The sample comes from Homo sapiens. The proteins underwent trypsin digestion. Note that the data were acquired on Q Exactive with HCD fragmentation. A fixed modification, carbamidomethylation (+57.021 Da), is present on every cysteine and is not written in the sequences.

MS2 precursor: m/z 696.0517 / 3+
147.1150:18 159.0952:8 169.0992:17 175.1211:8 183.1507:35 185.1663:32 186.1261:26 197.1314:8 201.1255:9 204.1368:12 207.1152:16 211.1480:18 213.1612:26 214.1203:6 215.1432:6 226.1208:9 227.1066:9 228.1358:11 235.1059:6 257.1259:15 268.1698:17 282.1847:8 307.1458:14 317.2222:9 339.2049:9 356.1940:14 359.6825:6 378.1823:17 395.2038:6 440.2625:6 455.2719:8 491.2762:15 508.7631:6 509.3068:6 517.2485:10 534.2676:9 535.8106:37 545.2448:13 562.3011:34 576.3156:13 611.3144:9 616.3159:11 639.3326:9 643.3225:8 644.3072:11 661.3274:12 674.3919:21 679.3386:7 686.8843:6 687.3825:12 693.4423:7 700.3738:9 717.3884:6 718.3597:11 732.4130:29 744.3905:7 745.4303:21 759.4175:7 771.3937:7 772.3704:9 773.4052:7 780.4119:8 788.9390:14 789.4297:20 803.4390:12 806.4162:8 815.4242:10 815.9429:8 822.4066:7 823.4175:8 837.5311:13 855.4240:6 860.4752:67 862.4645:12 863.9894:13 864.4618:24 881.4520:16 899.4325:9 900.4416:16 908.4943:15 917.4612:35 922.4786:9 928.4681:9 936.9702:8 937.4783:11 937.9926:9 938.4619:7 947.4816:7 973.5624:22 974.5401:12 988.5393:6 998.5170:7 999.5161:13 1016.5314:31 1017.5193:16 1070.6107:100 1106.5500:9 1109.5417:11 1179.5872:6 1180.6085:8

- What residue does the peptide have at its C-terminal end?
  Lysine [K].

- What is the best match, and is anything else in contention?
  YGGNGIVGAQVPLGAGIALACK
Probability: 99%

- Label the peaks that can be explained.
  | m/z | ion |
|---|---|
| 147.1150 | y1 |
| 228.1358 | int VGA |
| 257.1259 | int GAQ |
| 268.1698 | int PLG |
| 307.1458 | y2 |
| 339.2049 | int PLGA |
| 356.1940 | int VGAQ |
| 378.1823 | y3 |
| 491.2762 | y4 |
| 535.8106 | y11²⁺ |
| 545.2448 | b6-NH3 |
| 562.3011 | y5 |
| 643.3225 | b7-H2O |
| 644.3072 | b7-NH3 |
| 661.3274 | b7 |
| 718.3597 | b8 |
| 732.4130 | y7 |
| 771.3937 | b9-H2O |
| 772.3704 | b9-NH3 |
| 803.4390 | y8 |
| 860.4752 | y9 |
| 899.4325 | b10-H2O |
| 900.4416 | b10-NH3 |
| 917.4612 | b10 |
| 973.5624 | y10 |
| 998.5170 | b11-H2O |
| 999.5161 | b11-NH3 |
| 1016.5314 | b11 |
| 1070.6107 | y11 |

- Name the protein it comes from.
  Pyruvate dehydrogenase E1 component subunit alpha, somatic form, mitochondrial (PDHA1, P08559), residues 161 to 182.

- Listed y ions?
  y1, y2, y3, y4, y5, y7, y8, y9, y10 and y11.